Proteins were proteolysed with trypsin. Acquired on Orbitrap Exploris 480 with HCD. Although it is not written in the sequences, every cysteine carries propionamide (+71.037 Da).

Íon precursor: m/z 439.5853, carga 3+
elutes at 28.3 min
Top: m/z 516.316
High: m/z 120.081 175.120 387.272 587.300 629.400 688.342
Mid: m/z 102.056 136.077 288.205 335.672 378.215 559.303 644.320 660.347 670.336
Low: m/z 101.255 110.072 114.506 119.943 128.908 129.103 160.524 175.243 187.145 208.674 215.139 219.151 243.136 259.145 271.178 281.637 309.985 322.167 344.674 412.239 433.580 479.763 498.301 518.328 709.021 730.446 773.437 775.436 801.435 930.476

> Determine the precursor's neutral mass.
Applying (m/z − 1.00728) × 3 yields 1315.734 Da.

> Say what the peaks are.
175.12  y1 +R
288.21  y2 +I
387.27  y3 +V
516.32  y4 +E
629.40  y5 +L
730.45  y6 +T
587.30  b5
688.34  b6 +T
344.67  b6^2
801.44  b7 +L
930.48  b8 +E
271.18  y2-NH3
498.30  y4-H2O
670.34  b6-H2O
335.67  b6-H2O^2
559.30  a5
660.35  a6
773.44  a7
433.58  precursor-H2O^3
187.15  TL-CO internal
215.14  TL internal
243.14  LE internal
102.06  imm E
120.08  imm F

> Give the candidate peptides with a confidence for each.
1) RPGEFTLEVIR - confident

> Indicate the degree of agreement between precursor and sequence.
m/z calculated: 439.5822. Resulting error: +7.0 ppm.